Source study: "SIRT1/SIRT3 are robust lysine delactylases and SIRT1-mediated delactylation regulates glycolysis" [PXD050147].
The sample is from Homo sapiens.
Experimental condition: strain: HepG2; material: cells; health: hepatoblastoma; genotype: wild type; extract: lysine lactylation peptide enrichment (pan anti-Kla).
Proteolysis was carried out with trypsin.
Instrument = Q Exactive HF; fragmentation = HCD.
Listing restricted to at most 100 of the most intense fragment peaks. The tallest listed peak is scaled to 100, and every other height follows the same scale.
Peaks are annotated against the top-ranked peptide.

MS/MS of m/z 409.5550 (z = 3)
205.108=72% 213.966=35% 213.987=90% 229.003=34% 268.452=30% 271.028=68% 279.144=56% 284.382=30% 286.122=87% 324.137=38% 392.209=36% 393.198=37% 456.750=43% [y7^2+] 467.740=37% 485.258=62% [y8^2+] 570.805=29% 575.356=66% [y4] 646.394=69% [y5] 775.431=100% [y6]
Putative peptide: SGIGHEASLK[+72.0211]R
Estimated probability: 0.80